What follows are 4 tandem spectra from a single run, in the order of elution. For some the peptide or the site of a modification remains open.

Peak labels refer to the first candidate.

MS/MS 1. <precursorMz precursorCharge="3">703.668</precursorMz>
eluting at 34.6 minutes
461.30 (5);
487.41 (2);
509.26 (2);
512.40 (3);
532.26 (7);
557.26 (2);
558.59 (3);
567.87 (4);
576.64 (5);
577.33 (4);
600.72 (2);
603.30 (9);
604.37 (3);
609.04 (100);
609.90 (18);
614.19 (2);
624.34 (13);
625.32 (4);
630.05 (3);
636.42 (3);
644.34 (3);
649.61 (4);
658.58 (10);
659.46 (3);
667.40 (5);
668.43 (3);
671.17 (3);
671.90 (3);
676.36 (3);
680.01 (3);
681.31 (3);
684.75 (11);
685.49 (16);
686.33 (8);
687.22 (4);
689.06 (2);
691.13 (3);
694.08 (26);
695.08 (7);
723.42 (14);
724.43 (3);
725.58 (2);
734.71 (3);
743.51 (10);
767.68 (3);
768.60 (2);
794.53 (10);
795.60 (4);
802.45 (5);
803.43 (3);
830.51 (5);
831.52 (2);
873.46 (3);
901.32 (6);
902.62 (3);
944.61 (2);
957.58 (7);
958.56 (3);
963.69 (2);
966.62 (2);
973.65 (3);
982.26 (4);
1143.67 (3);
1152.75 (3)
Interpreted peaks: y4 = 509.26, y5 = 624.34, y6 = 723.42, y7 = 794.53, y8 = 957.58, y10 = 1143.67, b9 = 966.62, b12^2 = 658.58, b13^2 = 694.08, b14^2 = 743.51, b13-18^2 = 684.75, y5 M+1 = 625.32, y6 M+1 = 724.43, y7 M+1 = 795.60, y8 M+1 = 958.56
Candidates:
1) TTHQGLEAQGEYAVN[Deamidated]SQFK | fairly confident, 90%
2) TTHQGLEAQGEYAVNSQ[Deamidated]FK | doubtful, 5%

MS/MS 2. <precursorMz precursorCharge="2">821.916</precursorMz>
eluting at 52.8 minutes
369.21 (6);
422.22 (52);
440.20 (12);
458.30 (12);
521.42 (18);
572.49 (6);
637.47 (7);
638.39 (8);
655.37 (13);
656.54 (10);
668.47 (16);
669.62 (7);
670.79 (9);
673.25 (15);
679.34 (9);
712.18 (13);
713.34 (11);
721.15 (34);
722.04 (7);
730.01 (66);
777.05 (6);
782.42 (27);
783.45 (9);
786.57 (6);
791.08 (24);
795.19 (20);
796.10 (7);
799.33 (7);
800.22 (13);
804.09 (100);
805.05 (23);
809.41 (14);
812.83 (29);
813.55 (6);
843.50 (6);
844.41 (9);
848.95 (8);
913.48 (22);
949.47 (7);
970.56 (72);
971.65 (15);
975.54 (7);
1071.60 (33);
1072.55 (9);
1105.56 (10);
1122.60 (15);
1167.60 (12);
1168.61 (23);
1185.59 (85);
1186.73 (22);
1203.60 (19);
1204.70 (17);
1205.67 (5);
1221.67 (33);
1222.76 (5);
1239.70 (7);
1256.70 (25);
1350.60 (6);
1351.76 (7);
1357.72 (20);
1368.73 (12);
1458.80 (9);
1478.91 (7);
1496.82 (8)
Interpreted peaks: y3 = 422.22, y4 = 521.42, y5 = 668.47, y6 = 782.42, y7 = 913.48, y8 = 970.56, y9 = 1071.60, y10 = 1185.59, y11 = 1256.70, y12 = 1357.72, y12^2 = 679.34, y13 = 1458.80, y13^2 = 730.01, y14^2 = 786.57, b5 = 458.30, b6 = 572.49, b10 = 975.54, b11 = 1122.60, b12 = 1221.67, b13 = 1368.73, b14 = 1496.82, y10-18 = 1167.60, y10-17 = 1168.61, y11-17 = 1239.70, y13-18^2 = 721.15, b4-18 = 369.21, b7-18 = 655.37, b9-18 = 843.50, b9-17 = 844.41, b11-17 = 1105.56, b12-18 = 1203.60, b13-18 = 1350.60, b13-17 = 1351.76, b14-18 = 1478.91, parent-18^2 = 812.83, y5 M+1 = 669.62, y6 M+1 = 783.45, y8 M+1 = 971.65, y9 M+1 = 1072.55, y10 M+1 = 1186.73, b12-18 M+1 = 1204.70, b12 M+1 = 1222.76
Candidates:
1) AITTANTGMNFVFQK | confident, 99%

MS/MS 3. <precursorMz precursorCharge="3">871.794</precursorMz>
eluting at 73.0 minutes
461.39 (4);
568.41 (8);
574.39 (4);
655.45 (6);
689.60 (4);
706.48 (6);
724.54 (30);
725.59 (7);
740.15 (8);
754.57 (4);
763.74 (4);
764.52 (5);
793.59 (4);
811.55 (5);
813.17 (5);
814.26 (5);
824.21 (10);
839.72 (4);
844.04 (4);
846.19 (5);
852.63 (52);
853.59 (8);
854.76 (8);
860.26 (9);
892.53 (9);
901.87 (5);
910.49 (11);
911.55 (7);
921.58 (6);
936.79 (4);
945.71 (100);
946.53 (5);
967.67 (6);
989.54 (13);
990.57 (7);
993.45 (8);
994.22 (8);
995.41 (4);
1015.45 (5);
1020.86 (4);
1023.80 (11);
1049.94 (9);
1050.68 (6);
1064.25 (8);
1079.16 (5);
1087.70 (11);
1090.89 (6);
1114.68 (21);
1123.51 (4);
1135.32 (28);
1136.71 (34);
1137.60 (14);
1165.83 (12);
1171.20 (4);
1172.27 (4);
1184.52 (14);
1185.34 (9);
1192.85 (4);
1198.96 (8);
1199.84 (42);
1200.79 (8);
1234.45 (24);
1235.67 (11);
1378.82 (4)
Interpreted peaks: y10 = 1234.45, y22^2 = 1199.84, b14^2 = 689.60, b17^2 = 854.76, b20-18^2 = 1023.80
Candidates:
1) VLGLHVATPVFDGASENEVKEMLR isolated at M+2 | tentative, 45%

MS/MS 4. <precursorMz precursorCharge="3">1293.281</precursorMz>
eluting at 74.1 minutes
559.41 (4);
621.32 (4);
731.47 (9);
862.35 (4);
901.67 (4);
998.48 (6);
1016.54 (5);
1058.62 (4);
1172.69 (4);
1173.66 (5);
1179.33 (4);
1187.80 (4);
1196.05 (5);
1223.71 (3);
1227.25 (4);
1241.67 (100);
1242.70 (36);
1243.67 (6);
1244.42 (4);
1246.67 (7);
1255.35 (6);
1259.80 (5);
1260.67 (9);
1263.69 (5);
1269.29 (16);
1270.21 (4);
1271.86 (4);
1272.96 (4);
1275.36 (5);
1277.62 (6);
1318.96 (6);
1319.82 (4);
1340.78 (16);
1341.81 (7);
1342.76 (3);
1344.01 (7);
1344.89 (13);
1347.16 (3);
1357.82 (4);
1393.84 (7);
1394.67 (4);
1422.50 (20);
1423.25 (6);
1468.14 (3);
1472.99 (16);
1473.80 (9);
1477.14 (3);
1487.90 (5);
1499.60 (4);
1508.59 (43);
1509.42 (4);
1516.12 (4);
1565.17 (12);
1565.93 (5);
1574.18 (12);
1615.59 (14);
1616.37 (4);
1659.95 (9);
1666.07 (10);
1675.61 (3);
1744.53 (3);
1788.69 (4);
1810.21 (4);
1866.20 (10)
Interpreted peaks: y5 = 559.41, y7 = 731.47, y9 = 901.67, y12 = 1241.67, y12^2 = 621.32, y13 = 1340.78, y14 = 1487.90, y20^2 = 1179.33, y23^2 = 1344.89, y26^2 = 1472.99, y27^2 = 1508.59, y29^2 = 1615.59, y30^2 = 1666.07, b8 = 862.35, b13 = 1277.62, b21^2 = 1196.05, b22^2 = 1269.29, b28^2 = 1574.18, b30^2 = 1659.95, b34^2 = 1866.20, y10-18 = 998.48, y12-18 = 1223.71, b22-18^2 = 1260.67, y25^2 or b25-18^2 = 1422.50, y28^2 or b28-18^2 = 1565.17, y12 M+1 = 1242.70, y13 M+1 = 1341.81
Candidates:
1) DGSTWTTIATGVSN[Deamidated]ENKYYDWM[Oxidation]VPQDAVGDSVLIK | leaning, 65%
2) DGSTWTTIATGVSNEN[Deamidated]KYYDWM[Oxidation]VPQDAVGDSVLIK | doubtful, 25%

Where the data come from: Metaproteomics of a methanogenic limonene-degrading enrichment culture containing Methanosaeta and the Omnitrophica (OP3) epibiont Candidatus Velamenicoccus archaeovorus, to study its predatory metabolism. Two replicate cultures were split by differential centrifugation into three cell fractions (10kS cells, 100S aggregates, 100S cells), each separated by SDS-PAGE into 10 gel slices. Conditions of this sample: run type: fraction series; organism: Methanosaeta and Candidatus Velamenicoccus archaeovorus (enrichment culture); material: cells; medium: methanogenic medium with limonene as carbon source; fraction: gel slice 01. Enzyme: trypsin. The peptide ions were fragmented by CID; the mass spectrometer was LTQ Orbitrap Velos. Fragment masses are of low resolution, good to about 0.5 m/z.